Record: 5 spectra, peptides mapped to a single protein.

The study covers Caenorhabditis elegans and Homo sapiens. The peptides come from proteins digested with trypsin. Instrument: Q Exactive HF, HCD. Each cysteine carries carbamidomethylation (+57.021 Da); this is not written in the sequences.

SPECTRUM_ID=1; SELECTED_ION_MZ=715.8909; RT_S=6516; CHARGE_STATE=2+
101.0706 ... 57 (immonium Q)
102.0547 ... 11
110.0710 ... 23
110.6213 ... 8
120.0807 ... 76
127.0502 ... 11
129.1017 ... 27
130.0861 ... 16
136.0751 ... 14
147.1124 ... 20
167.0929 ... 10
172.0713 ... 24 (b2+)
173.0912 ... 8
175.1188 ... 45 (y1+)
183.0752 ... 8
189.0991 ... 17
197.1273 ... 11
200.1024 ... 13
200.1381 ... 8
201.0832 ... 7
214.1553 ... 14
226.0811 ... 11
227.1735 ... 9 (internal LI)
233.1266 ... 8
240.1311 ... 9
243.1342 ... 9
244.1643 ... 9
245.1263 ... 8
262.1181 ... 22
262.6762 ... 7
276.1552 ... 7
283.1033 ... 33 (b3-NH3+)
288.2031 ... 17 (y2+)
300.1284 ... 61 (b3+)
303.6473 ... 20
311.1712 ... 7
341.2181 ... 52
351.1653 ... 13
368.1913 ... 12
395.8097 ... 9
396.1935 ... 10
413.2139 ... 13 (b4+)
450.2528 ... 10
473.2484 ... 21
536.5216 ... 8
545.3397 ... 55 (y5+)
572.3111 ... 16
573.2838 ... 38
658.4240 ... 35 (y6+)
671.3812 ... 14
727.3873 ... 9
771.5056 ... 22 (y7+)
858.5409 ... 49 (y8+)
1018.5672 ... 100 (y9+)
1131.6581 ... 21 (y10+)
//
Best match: GNQLCSLISGIIR (0.99)

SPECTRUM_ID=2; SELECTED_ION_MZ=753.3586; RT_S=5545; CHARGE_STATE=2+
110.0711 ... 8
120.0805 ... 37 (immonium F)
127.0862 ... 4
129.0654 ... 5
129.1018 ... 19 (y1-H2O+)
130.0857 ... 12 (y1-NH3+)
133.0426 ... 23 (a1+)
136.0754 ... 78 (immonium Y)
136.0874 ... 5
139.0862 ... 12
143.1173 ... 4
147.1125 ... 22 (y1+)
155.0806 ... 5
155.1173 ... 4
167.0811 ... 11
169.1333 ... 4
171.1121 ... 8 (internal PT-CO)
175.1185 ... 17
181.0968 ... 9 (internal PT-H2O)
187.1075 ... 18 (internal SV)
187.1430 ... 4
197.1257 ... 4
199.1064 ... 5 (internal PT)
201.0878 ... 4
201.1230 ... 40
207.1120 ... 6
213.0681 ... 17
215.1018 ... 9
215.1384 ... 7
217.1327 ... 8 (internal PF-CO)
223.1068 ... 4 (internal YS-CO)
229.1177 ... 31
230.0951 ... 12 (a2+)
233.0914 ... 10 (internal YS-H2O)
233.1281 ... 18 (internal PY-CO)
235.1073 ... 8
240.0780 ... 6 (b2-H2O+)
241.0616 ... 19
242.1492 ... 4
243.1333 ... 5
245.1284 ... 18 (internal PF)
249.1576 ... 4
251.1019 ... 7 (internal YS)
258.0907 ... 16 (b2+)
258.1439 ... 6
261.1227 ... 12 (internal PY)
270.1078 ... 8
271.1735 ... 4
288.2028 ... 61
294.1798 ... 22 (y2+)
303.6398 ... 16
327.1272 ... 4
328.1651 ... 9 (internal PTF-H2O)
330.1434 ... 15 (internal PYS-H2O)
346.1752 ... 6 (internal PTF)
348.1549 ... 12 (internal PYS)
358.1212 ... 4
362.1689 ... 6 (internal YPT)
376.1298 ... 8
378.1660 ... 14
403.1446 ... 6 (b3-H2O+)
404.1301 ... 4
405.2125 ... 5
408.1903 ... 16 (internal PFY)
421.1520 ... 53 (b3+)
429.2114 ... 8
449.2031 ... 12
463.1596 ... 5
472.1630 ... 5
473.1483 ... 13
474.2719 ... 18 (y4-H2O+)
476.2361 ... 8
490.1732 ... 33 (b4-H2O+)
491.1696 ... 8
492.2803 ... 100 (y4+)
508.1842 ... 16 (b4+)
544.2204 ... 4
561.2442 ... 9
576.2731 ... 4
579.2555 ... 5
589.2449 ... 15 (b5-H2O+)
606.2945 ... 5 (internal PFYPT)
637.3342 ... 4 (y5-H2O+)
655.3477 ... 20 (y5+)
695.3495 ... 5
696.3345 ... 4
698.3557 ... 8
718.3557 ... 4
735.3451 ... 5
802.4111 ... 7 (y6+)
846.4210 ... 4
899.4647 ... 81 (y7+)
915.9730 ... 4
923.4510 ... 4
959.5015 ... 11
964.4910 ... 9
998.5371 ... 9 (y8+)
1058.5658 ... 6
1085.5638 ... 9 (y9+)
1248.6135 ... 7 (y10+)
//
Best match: CPYSVPFYPTFK (0.99)

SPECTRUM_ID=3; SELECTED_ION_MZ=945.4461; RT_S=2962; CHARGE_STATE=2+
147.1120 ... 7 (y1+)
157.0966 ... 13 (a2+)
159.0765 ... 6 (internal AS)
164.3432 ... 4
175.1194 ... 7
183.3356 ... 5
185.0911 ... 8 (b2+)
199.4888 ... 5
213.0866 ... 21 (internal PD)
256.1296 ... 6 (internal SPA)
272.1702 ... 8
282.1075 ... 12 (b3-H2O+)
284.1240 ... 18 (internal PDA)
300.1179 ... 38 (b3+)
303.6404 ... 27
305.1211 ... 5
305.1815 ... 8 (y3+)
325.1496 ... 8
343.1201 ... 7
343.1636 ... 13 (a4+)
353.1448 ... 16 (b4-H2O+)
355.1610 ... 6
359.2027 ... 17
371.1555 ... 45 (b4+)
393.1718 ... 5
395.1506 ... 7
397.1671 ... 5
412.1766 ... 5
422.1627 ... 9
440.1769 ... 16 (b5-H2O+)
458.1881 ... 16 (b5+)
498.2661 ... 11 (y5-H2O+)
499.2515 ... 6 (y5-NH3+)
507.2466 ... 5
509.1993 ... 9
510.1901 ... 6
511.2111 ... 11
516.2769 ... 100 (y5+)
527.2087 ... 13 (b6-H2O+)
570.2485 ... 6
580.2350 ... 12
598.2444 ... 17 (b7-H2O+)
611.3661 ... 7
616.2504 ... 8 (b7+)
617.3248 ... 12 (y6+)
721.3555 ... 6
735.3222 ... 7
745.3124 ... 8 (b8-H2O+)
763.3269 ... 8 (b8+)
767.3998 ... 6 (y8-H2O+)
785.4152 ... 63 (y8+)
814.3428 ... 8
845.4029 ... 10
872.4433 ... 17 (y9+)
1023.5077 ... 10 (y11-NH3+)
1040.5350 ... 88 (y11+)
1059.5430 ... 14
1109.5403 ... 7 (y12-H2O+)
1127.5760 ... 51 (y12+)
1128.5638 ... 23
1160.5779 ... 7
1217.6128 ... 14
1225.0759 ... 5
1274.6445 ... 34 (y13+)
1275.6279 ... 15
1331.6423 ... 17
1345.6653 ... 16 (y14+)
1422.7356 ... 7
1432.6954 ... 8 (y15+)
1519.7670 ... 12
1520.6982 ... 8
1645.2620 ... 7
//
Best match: SPDASSAFSPASPATPNGTK (0.99)

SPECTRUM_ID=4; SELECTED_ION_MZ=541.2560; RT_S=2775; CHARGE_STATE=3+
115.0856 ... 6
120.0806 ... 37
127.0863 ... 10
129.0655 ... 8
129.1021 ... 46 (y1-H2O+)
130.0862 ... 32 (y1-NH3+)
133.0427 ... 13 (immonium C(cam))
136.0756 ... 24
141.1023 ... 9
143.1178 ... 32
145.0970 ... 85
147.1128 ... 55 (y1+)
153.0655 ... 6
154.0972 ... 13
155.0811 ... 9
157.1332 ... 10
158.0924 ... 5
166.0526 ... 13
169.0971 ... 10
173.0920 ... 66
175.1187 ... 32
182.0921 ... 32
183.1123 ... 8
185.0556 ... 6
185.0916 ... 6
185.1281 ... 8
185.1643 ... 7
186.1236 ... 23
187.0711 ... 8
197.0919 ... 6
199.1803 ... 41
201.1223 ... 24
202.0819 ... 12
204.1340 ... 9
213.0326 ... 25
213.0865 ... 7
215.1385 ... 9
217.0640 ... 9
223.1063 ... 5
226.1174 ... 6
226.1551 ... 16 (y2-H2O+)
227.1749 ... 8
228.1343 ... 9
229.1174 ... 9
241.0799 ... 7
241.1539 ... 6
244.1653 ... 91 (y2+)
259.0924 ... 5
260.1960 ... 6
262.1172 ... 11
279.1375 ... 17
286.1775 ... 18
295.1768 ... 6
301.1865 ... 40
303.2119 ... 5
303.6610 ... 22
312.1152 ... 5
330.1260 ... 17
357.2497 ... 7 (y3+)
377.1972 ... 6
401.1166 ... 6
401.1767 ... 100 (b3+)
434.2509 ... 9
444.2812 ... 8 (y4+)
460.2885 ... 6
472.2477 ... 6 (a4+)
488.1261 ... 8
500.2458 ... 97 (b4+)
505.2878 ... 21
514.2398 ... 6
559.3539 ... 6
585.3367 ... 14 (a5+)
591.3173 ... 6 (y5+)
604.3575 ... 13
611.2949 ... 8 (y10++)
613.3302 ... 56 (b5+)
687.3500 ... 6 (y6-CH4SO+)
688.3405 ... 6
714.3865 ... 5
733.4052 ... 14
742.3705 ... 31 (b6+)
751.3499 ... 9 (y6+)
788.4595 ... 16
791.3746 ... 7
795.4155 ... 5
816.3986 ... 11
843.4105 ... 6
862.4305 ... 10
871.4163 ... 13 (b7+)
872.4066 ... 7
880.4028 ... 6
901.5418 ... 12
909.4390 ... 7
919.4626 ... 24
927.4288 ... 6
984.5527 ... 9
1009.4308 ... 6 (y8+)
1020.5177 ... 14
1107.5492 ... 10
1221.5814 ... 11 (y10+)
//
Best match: REDVLEECM(ox)SLPK (0.99)
Apparently also in the isolation window: TALINSTGEEVAMRK, charge 3, m/z 540.62; its peaks: 173.0920: b2+, 286.1775: b3+, 303.2119: y2+, 434.2509: y3+, 505.2878: y4+, 604.3575: y5+, 733.4052: y6+, 919.4626: y8+, 1020.5177: y9+, 1107.5492: y10+

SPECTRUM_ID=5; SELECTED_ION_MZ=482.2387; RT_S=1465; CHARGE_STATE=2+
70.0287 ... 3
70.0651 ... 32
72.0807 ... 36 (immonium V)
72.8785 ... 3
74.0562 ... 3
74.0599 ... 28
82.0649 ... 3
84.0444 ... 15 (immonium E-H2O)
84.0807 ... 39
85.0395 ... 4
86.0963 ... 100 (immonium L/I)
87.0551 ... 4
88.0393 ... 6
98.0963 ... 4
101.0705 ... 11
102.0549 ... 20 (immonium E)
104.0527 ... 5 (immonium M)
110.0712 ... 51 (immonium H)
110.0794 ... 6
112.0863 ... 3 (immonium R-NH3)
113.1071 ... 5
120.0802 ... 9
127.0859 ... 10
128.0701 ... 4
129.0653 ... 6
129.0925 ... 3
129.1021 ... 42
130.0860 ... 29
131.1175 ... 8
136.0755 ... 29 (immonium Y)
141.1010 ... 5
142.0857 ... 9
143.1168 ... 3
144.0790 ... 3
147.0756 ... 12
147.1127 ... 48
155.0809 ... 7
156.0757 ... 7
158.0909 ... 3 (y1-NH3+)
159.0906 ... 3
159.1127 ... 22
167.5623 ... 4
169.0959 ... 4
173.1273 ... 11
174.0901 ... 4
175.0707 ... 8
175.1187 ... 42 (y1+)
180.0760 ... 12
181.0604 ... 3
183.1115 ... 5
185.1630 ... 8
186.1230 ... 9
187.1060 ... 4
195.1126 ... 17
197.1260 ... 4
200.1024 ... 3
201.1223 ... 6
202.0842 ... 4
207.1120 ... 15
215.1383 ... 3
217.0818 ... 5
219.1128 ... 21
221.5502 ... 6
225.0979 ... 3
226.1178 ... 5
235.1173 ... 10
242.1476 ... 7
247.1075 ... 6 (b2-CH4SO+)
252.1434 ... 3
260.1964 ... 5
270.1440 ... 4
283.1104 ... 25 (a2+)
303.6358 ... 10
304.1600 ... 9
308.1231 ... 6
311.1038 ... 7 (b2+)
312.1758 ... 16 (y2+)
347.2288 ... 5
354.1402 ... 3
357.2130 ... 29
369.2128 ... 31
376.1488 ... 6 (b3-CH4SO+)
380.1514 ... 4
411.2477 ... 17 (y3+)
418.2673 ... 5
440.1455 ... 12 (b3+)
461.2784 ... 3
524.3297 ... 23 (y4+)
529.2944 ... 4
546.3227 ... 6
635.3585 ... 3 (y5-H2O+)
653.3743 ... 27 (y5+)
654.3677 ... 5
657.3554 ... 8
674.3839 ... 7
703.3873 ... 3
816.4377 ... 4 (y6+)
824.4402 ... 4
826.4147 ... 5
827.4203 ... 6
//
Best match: M(ox)YELVHR (0.99)

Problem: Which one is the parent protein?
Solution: mRNA export factor GLE1 (GLE1, Q53GS7, Homo sapiens).

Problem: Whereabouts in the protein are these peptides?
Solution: REDVLEECMSLPK (32-44), SPDASSAFSPASPATPNGTK (88-107), MYELVHR (134-140), GNQLCSLISGIIR (283-295), CPYSVPFYPTFK (528-539).

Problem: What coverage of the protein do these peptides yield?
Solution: The sequence coverage is 65 of 698 residues, equal to 9%.